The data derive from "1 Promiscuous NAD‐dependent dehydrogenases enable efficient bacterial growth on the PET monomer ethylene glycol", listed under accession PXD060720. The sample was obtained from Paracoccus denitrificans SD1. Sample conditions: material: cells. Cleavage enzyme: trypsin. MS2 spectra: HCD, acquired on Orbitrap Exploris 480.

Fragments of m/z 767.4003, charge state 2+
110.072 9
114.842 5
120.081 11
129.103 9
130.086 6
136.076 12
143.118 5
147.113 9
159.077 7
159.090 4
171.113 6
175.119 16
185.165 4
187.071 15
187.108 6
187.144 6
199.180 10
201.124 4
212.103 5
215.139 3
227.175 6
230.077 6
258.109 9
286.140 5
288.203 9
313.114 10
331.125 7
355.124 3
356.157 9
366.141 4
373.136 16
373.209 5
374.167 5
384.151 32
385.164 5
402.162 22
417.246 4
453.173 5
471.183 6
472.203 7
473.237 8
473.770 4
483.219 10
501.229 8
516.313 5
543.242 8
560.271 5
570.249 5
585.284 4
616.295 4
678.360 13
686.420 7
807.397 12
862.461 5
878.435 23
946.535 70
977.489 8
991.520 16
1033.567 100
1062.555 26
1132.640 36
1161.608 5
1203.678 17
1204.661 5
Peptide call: N[Deamidated]GGTAVSPYGLVELR
Estimated probability: 98%
Modifications: deamidation on N1
Theoretical neutral mass: 1532.7835 Da
Intensity explained: 57%
Bond coverage: 10 of 14
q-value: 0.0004
From protein: peptidoglycan glycosyltransferase (Pden_2033, A1B3N1)
Species: Paracoccus denitrificans
Precursor neutral mass: 1532.786 Da
Residues the ladder does not order: N1-G3, P8-Y9, G10-L11
Ions assigned:
1033.567 → y9
946.535 → y8
1132.640 → y10
384.151 → b5-H2O
402.162 → b5
1203.678 → y11
175.119 → y1
136.076 → imm. Y
313.114 → b4-H2O
483.219 → b6-H2O
288.203 → y2
501.229 → b6
473.237 → a6
159.077 → internal GT
331.125 → b4
686.420 → y6
230.077 → b3
187.108 → internal VS
171.113 → internal AV
374.167 → a5
570.249 → b7-H2O
516.313 → y4
143.118 → internal AV-CO
473.770 → y8++
417.246 → y3